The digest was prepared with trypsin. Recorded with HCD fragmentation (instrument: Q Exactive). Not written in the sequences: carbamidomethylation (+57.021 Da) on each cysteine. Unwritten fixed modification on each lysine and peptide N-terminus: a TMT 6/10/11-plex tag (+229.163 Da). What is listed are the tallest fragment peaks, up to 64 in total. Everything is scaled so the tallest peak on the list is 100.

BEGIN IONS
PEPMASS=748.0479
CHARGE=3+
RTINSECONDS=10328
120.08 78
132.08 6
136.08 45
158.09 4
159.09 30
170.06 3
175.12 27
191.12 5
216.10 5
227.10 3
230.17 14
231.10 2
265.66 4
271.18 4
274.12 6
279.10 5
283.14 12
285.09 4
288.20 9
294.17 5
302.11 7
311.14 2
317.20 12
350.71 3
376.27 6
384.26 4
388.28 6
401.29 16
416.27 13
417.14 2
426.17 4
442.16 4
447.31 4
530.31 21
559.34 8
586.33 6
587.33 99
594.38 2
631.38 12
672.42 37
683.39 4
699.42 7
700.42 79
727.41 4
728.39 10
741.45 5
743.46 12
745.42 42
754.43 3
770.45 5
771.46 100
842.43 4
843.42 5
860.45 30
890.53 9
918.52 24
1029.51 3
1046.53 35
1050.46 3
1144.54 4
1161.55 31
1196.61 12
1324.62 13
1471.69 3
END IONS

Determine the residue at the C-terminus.
Arginine, written R.

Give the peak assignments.
y1 at 175.12, y2 at 288.20, y3 at 401.29, y5 at 631.38, y6 at 745.42, y7 at 860.45, y8 at 1046.53, y9 at 1161.55, y10 at 1324.62, y11 at 1471.69, b1 at 317.20, b2 at 416.27, b3 at 530.31, b4 at 587.33, b5 at 700.42, b6 at 771.46, b7 at 918.52, b9 at 1196.61, y1-17 at 158.09, y2-17 at 271.18, y3-17 at 384.26, y6-18 at 727.41, y6-17 at 728.39, y7-18 at 842.43, y7-17 at 843.42, y8-17 at 1029.51, b5-17 at 683.39, b6-17 at 754.43, a2 at 388.28, a4 at 559.34, a5 at 672.42, a6 at 743.46, a7 at 890.53, int NT at 216.10, int TE at 231.10, int DW-28 at 274.12, int YD at 279.10, int FY-28 at 283.14, int DW at 302.11, int FY at 311.14, int DWD at 417.14, int FYD at 426.17, imm. F at 120.08, imm. Y at 136.08, imm. W at 159.09, cleaved tag at 230.17

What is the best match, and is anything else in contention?
SVNGLAFYDWDNTELIR (0.99)

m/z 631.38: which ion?
m/z 631.38 corresponds to y5, i.e. the last 5 residues (TELIR), charge 1+.

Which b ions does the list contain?
b1, b2, b3, b4, b5, b6, b7 and b9.